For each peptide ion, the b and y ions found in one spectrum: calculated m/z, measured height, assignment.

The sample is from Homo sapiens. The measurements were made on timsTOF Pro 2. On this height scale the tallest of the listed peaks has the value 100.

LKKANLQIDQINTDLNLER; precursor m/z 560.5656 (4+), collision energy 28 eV
```
(380.203,55%) <y6 2+>
(512.811,100%) <b9 2+>
(531.289,33%) <y4>
(576.840,99%) <b10 2+>
(633.382,76%) <b11 2+>
(644.373,93%) <y5>
(690.404,35%) <b12 2+>
(759.400,31%) <y6>
(796.504,67%) <b7>
(798.441,13%) <b14 2+>
(860.447,68%) <y7>
(1152.674,28%) <b10>
```

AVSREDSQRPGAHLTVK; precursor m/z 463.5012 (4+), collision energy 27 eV
```
(246.181,5%) <y2>
(347.229,22%) <y3>
(411.745,17%) <y8 2+>
(460.313,29%) <y4>
(515.257,27%) <b9 2+>
(592.294,28%) <b11 2+>
(597.341,10%) <y11 2+>
(597.372,12%) <y5>
(627.813,100%) <b12 2+>
(658.315,19%) <b6>
(696.342,14%) <b13 2+>
(719.376,11%) <y13 2+>
(725.430,20%) <y7>
```

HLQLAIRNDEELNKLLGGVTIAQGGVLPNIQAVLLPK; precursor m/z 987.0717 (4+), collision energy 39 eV
```
(470.334,45%) <y4>
(492.293,28%) <b4>
(546.842,59%) <y10 2+>
(569.402,28%) <y5>
(603.384,10%) <y11 2+>
(640.439,11%) <y6>
(676.414,25%) <b6>
(681.429,55%) <y13 2+>
(709.940,31%) <y14 2+>
(768.498,22%) <y7>
(773.902,23%) <b13 2+>
(866.030,25%) <y17 2+>
(946.558,53%) <b8>
(951.034,41%) <b16 2+>
(995.625,20%) <y9>
(1057.589,11%) <b19 2+>
(1061.585,33%) <b9>
(1092.678,48%) <y10>
(1108.113,49%) <b20 2+>
(1164.655,100%) <b21 2+>
(1200.174,65%) <b22 2+>
(1205.762,35%) <y11>
(1264.203,36%) <b23 2+>
(1292.714,21%) <b24 2+>
(1304.830,38%) <y12>
(1321.225,21%) <b25 2+>
(1370.759,11%) <b26 2+>
(1378.326,11%) <y27 2+>
(1427.301,10%) <b27 2+>
```

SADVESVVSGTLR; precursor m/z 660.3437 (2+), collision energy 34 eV
```
(274.103,78%) <b3>
(373.172,17%) <b4>
(389.251,19%) <y3>
(446.272,53%) <y4>
(502.214,8%) <b5>
(533.304,100%) <y5>
(632.373,73%) <y6>
(688.315,32%) <b7>
(731.441,33%) <y7>
(818.473,61%) <y8>
(947.516,79%) <y9>
(1046.584,10%) <y10>
(1161.611,16%) <y11>
```

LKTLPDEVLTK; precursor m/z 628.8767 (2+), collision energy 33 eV
```
(343.234,39%) <b3>
(456.318,34%) <b4>
(589.356,52%) <y5>
(801.435,84%) <y7>
(914.519,100%) <y8>
(1009.593,38%) <b9>
(1015.567,59%) <y9>
```

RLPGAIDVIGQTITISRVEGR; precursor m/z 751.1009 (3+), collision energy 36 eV
```
(232.140,62%) <y2>
(411.745,49%) <b8 2+>
(560.827,68%) <b11 2+>
(703.385,17%) <y6>
(718.417,60%) <b14 2+>
(723.415,100%) <b7>
(764.944,81%) <y14 2+>
(822.483,62%) <b8>
(935.567,49%) <b9>
(991.555,90%) <y19 2+>
(992.589,89%) <b10>
(1010.581,90%) <b19 2+>
(1120.647,56%) <b11>
(1334.779,36%) <b13>
```

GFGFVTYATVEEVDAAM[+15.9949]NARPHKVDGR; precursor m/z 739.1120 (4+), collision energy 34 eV
```
(205.097,67%) <b2>
(262.119,85%) <b3>
(409.187,38%) <b4>
(482.775,100%) <y8 2+>
(574.331,39%) <y5>
(684.352,18%) <y12 2+>
(719.870,85%) <y13 2+>
(777.384,39%) <y14 2+>
(826.918,57%) <y15 2+>
(955.961,85%) <y17 2+>
(1056.019,87%) <y19 2+>
(1091.537,21%) <y20 2+>
(1172.562,39%) <b11>
(1223.593,18%) <y22 2+>
```

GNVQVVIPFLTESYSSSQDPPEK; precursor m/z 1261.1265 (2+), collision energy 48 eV
```
(271.140,44%) <b3>
(470.261,70%) <y4>
(498.267,100%) <b5>
(585.288,90%) <y5>
(597.336,37%) <b6>
(710.420,61%) <b7>
(807.472,61%) <b8>
(1067.625,41%) <b10>
(1168.672,80%) <b11>
(1224.538,14%) <y11>
(1297.715,30%) <b12>
(1353.580,30%) <y12>
(1454.628,52%) <y13>
```

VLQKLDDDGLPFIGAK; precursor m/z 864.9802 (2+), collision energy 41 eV
```
(275.171,15%) <y3>
(341.218,27%) <b3>
(388.255,16%) <y4>
(469.313,82%) <b4>
(535.324,57%) <y5>
(582.397,34%) <b5>
(632.377,100%) <y6>
(697.424,16%) <b6>
(745.461,45%) <y7>
(802.482,14%) <y8>
(812.451,53%) <b7>
(917.509,18%) <y9>
(927.478,16%) <b8>
(1032.536,68%) <y10>
(1097.584,34%) <b10>
(1147.563,65%) <y11>
(1260.647,54%) <y12>
(1388.742,53%) <y13>
```

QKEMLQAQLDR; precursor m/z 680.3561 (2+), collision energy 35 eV
```
(386.203,82%) <b3>
(403.230,44%) <y3>
(517.244,40%) <b4>
(531.289,61%) <y4>
(602.326,18%) <y5>
(730.384,89%) <y6>
(974.509,18%) <y8>
(1103.551,100%) <y9>
(1231.646,44%) <y10>
```

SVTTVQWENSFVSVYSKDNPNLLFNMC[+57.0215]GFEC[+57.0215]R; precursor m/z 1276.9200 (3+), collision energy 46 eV
```
(488.271,74%) <b5>
(616.330,67%) <b6>
(668.282,74%) <y5>
(802.409,43%) <b7>
(828.313,64%) <y6>
(959.353,38%) <y7>
(1029.494,39%) <b18 2+>
(1132.998,92%) <y18 2+>
(1248.606,44%) <b22 2+>
(1275.582,16%) <y21 2+>
(1279.595,18%) <b11>
(1333.549,51%) <y10>
(1349.117,36%) <y22 2+>
(1378.664,67%) <b12>
(1392.633,84%) <y23 2+>
(1449.654,36%) <y24 2+>
(1501.224,84%) <b26 2+>
(1607.215,36%) <y26 2+>
(1609.750,100%) <b28 2+>
(1657.728,36%) <y13>
(1671.244,62%) <y27 2+>
```